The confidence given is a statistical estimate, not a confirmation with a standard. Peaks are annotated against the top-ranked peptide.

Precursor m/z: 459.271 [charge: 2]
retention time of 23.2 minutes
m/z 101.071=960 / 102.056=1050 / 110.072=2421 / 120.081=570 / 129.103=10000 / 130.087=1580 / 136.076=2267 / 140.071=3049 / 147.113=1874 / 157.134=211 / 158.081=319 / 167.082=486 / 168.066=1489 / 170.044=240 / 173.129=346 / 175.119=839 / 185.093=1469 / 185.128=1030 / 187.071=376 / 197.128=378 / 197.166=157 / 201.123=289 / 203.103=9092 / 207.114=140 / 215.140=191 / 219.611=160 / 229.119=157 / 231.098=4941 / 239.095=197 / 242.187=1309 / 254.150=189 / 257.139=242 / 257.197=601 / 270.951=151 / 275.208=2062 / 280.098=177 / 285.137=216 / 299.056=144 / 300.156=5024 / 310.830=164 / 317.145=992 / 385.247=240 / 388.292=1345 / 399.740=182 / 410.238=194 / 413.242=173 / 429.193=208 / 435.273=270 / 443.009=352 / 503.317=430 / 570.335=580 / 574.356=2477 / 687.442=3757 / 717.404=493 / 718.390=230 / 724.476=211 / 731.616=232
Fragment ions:
m/z 129.10: y1-H2O
m/z 203.10: a2
m/z 300.16: LAD internal
m/z 231.10: b2
m/z 687.44: y6
m/z 574.36: y5
m/z 275.21: y2
m/z 147.11: y1
m/z 130.09: y1-NH3
m/z 388.29: y3
m/z 242.19: LK internal
m/z 102.06: immonium E
m/z 185.13: LA internal
m/z 257.20: y2-H2O
m/z 503.32: y4
m/z 187.07: AD internal
m/z 201.12: DL-CO internal
m/z 157.13: LA-CO internal
m/z 399.74: y7-H2O++
m/z 413.24: LADL internal
m/z 229.12: DL internal
Match: TELADLKK
Confidence: 0.99
Close rivals: none found
Calculated monoisotopic mass: 916.5229 Da; Intensity explained: 70%; Neutral mass: 916.527 Da; Order taken from the database: T1-E2

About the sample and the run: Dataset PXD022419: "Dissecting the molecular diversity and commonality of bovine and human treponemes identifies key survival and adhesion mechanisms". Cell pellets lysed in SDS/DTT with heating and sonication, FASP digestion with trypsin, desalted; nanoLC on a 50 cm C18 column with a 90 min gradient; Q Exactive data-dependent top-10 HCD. Experimental condition: material: cell pellet. Digestion enzyme: trypsin. Spectra from Q Exactive.